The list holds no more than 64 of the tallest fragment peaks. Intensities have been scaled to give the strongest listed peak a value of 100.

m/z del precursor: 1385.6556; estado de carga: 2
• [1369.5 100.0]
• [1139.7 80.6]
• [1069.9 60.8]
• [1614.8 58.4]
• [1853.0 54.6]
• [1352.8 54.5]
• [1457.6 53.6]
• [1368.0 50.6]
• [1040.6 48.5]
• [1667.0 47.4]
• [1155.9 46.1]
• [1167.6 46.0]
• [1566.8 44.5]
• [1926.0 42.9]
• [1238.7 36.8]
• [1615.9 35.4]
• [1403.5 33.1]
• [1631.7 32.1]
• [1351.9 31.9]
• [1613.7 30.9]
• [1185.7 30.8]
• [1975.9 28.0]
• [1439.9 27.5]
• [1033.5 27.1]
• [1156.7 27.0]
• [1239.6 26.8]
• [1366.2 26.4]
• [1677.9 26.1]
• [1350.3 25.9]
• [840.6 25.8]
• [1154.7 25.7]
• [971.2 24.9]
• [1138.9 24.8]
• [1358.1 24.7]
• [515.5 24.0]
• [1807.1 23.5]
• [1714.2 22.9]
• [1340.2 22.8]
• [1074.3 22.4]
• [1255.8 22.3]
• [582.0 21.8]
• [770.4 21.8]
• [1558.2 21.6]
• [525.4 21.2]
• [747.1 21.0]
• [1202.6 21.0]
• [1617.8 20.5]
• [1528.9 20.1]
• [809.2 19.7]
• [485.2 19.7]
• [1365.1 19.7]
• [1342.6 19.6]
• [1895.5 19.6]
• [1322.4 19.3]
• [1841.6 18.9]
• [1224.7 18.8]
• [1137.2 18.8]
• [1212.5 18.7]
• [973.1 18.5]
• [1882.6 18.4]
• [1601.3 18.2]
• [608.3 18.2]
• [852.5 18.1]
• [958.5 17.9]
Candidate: QEVADFLDSVDEALVVEMTASAQFR - 0.90
Modifications: none; Calculated monoisotopic mass: 2769.3167 Da; Intensity explained: 27%; Protein match: 2-oxoglutarate synthase subunit KorA (JK351_01000, A0A8T5C727); Protein positions: 550-574; Species: Haloferax volcanii; Measured neutral mass: 2769.297 Da
Peak annotations: 515.5 [a5], 525.4 [b5-H2O], 608.3 [y5], 1040.6 [y9], 1139.7 [y10], 1202.6 [b11-NH3], 1238.7 [y11], 1239.6 [y11 iso1], 1351.9 [y12], 1614.8 [b15-NH3], 1615.9 [b15-NH3 iso1], 1631.7 [b15], 1667.0 [y15], 1853.0 [y17]

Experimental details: In terms of species, the sample is from Haloferax volcanii. Enzymatic digestion was performed using trypsin. The mass spectrometer used was LTQ Orbitrap Velos, with CID as the fragmentation method. Fragment tolerance: 0.5 m/z.